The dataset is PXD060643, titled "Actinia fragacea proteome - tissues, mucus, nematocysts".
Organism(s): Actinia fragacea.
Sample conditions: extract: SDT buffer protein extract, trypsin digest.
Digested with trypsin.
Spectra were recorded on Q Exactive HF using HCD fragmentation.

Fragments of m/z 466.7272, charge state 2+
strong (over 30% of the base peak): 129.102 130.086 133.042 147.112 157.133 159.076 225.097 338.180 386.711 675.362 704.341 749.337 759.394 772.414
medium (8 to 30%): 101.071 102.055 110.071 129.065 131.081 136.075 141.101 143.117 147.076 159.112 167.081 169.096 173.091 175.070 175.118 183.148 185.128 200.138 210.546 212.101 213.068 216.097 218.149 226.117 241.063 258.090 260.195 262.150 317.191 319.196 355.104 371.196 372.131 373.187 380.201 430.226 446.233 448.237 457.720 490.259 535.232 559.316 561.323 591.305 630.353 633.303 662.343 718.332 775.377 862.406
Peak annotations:
147.11 y1
218.15 y2
319.20 y3
448.24 y4
561.32 y5
675.36 y6
772.41 y7
386.71 y7²⁺
258.09 b2
372.13 b3
129.10 y1-H2O
130.09 y1-NH3
200.14 y2-H2O
430.23 y4-H2O
355.10 b3-NH3
133.04 a1
457.72 precursor-H2O²⁺
102.06 Imm-E
Shortlist:
  C(+57.02)PNLETAK 99%
Modifications: carbamidomethylation on C1 | Bond coverage: 7 of 7 | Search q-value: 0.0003 | Protein: Protein CutA homolog (LOC116297729, A0A6P8I2X6) | Position in protein: 40-47 | Measured neutral mass: 931.440 Da